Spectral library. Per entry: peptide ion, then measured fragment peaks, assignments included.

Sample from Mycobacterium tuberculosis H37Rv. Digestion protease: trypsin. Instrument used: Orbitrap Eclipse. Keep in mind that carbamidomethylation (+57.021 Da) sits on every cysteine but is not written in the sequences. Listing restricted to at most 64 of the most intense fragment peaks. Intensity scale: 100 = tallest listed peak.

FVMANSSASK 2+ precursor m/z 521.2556
795.371 (100) <y8>,
219.149 (86) <a2>,
120.081 (58) <immonium F>,
664.330 (35) <y7>,
493.291 (34),
247.144 (26) <b2>,
593.293 (19) <y6>,
330.192 (14),
479.248 (9) <y5>,
324.179 (9),
894.440 (9) <y9>,
392.215 (8) <y4>,
406.142 (7),
248.034 (7),
354.224 (7),
283.050 (7),
382.221 (6),
301.060 (6),
234.145 (6) <y2>,
485.252 (6),
281.052 (6),
305.183 (6) <y3>,
777.362 (6) <y8-H2O>,
503.264 (5),
778.352 (5),
136.075 (4),
299.063 (4),
417.036 (4),
308.173 (4),
346.975 (3),
175.090 (3) <MA-CO internal>,
203.085 (3) <MA internal>,
129.102 (3) <y1-H2O>,
149.045 (3),
338.218 (3),
376.132 (3),
544.222 (3),
317.129 (3) <MAN internal>,
366.217 (3),
506.728 (3),
342.141 (2),
203.121 (2),
147.113 (2) <y1>,
433.115 (2),
478.256 (2),
437.232 (2),
296.173 (2),
647.310 (2) <y7-NH3>,
361.028 (2),
175.119 (2),
120.091 (2),
475.235 (2),
249.042 (2),
576.264 (2) <y6-NH3>,
454.706 (2),
545.208 (2),
398.189 (2) <y8++>,
491.718 (2),
646.316 (2) <y7-H2O>,
301.158 (2),
332.207 (2),
130.086 (2) <y1-NH3>,
469.715 (2),
527.198 (2)
Estimated confidence: near certain

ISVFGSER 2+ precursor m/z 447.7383
120.081 (100) <immonium F>,
510.269 (59),
175.119 (51) <y1>,
623.354 (50),
676.346 (46) <y6-H2O>,
794.452 (45),
136.076 (45),
781.386 (42) <y7>,
595.285 (40) <y5>,
336.121 (34),
561.319 (33),
129.102 (30),
736.437 (28),
450.208 (26),
747.386 (26),
191.118 (26),
549.277 (25),
147.113 (24),
131.081 (23),
110.071 (23),
694.355 (21) <y6>,
246.181 (19),
159.077 (18),
757.432 (15),
392.186 (14),
130.086 (14),
490.282 (12),
430.296 (12),
181.662 (12),
173.129 (12) <a2>,
622.405 (12),
235.130 (12),
330.192 (12),
158.092 (11) <y1-NH3>,
409.220 (10),
361.027 (10),
343.017 (9),
201.123 (9) <b2>,
548.274 (9),
686.394 (9),
199.181 (9),
272.125 (9),
159.113 (9),
321.157 (9),
187.108 (9),
157.133 (9),
345.250 (9),
271.177 (9),
272.162 (8),
334.143 (8),
279.098 (8),
249.161 (8),
219.113 (8),
181.109 (8),
389.149 (7),
504.280 (7) <b5>,
278.157 (7),
459.340 (7),
359.241 (7),
422.213 (7),
157.096 (7),
215.140 (7),
277.155 (7),
338.185 (6)
Estimated confidence: near certain

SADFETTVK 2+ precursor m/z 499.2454
330.193 (100),
131.082 (57) <a2>,
839.424 (52) <y7>,
724.395 (22) <y6>,
481.269 (19),
358.189 (19),
577.326 (19) <y5>,
159.077 (18) <b2>,
448.280 (15) <y4>,
274.105 (13) <b3>,
456.322 (10),
235.109 (9) <DF-CO internal>,
347.230 (9) <y3>,
147.113 (7) <y1>,
576.235 (7),
292.178 (7),
910.462 (7) <y8>,
558.225 (6),
129.102 (6) <y1-H2O>,
120.081 (6) <immonium F>,
821.411 (6) <y7-H2O>,
136.076 (5),
246.182 (5) <y2>,
263.104 (5) <DF internal>,
130.086 (4) <y1-NH3>,
181.662 (4),
175.120 (4),
249.043 (4),
392.148 (4) <DFE internal>,
675.301 (4),
359.224 (4),
290.162 (4),
391.246 (4),
475.187 (3),
559.308 (3) <y5-H2O>,
297.029 (3),
240.136 (3),
142.032 (3),
304.175 (3),
246.157 (3),
455.249 (3),
187.073 (3) <AD internal>,
482.261 (3),
195.077 (3),
249.098 (3),
293.128 (3),
657.299 (3),
260.196 (3),
461.206 (2),
446.189 (2),
402.227 (2),
316.177 (2),
309.202 (2),
142.086 (2),
195.111 (2),
470.188 (2),
141.067 (2) <b2-H2O>,
345.203 (2),
287.062 (2),
213.124 (2),
201.089 (2),
595.033 (2),
469.261 (2),
116.071 (2)
Estimated confidence: near certain

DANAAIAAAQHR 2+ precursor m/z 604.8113
653.348 (100) <y6>,
766.432 (69) <y7>,
837.469 (54) <y8>,
582.310 (33) <y5>,
330.191 (33),
372.152 (29) <b4>,
301.114 (25) <b3>,
482.337 (24),
443.189 (24) <b5>,
398.168 (19),
908.506 (18) <y9>,
511.272 (18) <y4>,
490.978 (16),
175.119 (15) <y1>,
426.163 (15) <b5-NH3>,
281.960 (14),
370.954 (12),
587.286 (12),
159.076 (11) <a2>,
186.087 (10) <AN internal>,
292.175 (10),
257.124 (9) <ANA internal>,
181.660 (9),
437.279 (8),
440.235 (8) <y3>,
473.952 (8),
187.071 (7) <b2>,
514.220 (7),
397.857 (6),
381.958 (6),
283.138 (6),
312.177 (6) <y2>,
311.135 (5),
327.130 (5),
556.274 (5) <b6>,
569.287 (5),
265.176 (5),
249.988 (4),
158.092 (4) <y1-NH3>,
383.717 (4) <y7++>,
521.253 (4),
273.118 (4) <a3>,
586.312 (4),
303.190 (4),
776.417 (4),
357.153 (4),
344.157 (4) <a4>,
433.730 (3),
461.247 (3),
185.092 (3),
749.419 (3),
210.024 (3),
258.108 (3),
240.097 (3),
951.381 (3),
339.128 (3),
454.760 (3) <y9++>,
577.296 (3),
329.140 (3),
250.071 (3),
133.061 (3),
535.164 (3),
285.118 (3),
295.151 (3) <y2-NH3>
Estimated confidence: near certain

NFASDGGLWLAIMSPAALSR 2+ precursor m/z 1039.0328
330.191 (100),
1016.556 (76) <y10>,
1129.638 (61) <y11>,
832.438 (45) <y8>,
175.119 (41) <y1>,
181.652 (40),
1315.725 (40) <y12>,
945.514 (33) <y9>,
389.186 (32),
701.384 (32) <y7>,
457.254 (31),
614.367 (31) <y6>,
408.291 (28),
975.505 (24),
1174.675 (23),
120.081 (23) <immonium F>,
181.672 (23),
205.064 (23),
659.382 (20),
136.075 (19),
290.154 (19),
262.123 (18) <b2>,
318.150 (18),
1273.725 (17),
1478.809 (17),
977.478 (16),
333.156 (16) <b3>,
234.125 (16) <a2>,
515.257 (16),
525.241 (15),
185.165 (15),
1541.634 (15),
242.150 (15),
786.736 (14),
948.418 (13) <b9>,
1819.725 (13),
663.321 (13),
624.321 (13),
367.017 (13),
216.096 (12),
127.087 (12),
201.125 (12),
226.121 (12),
198.090 (11),
427.249 (11),
158.093 (11) <y1-NH3>,
270.397 (11),
157.349 (8),
110.775 (8),
110.718 (6)
Estimated confidence: near certain